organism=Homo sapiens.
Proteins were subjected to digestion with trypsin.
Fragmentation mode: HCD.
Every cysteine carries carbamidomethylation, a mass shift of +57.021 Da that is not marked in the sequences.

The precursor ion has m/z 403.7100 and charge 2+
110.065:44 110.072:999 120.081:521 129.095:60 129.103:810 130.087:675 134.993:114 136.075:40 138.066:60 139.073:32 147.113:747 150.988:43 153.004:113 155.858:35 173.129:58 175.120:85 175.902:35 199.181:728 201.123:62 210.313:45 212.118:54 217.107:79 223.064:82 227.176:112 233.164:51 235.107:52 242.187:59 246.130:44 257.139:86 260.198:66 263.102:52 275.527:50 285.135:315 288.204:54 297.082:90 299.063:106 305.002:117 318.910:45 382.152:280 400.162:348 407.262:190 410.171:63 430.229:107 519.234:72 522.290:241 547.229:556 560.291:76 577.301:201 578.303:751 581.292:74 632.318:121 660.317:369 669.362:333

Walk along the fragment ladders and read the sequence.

The precursor, m/z 403.7100 with charge state 2+, has neutral mass 805.405 Da.

y series, C-terminal end first, starting from the mass of water plus a proton (19.018):
y1 147.113: +128.095 = K
y2 260.198: +113.085 = L/I
y3 407.262: +147.064 = F
y4 522.290: +115.028 = D
y5 669.362: +147.072 = F
What is left from the last y ion to MH+: 137.05 = H

Reading from the N-terminal end, the b series starts at a proton (1.007):
b2 285.135: +284.128 = maybe F + H; order not shown
b3 400.162: +115.027 = D
b4 547.229: +147.067 = F
b5 660.317: +113.088 = L/I
Step from the final b ion to the whole peptide (MH+ - H2O): 128.09 = K

Match: HFDFLK, calculated mass 805.412 Da. The mass differences alone cannot distinguish L from I.

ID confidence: 90%
Assigned peaks:
110.07 → H immonium
129.10 → y1-18
147.11 → y1
130.09 → y1-17
547.23 → b4
120.08 → F immonium
660.32 → b5
400.16 → b3
669.36 → y5
285.14 → b2
382.15 → b3-18
522.29 → y4
407.26 → y3
632.32 → a5
257.14 → a2
519.23 → a4
260.20 → y2
410.17 → internal FDF
242.19 → y2-18
235.11 → internal FD-28
263.10 → internal FD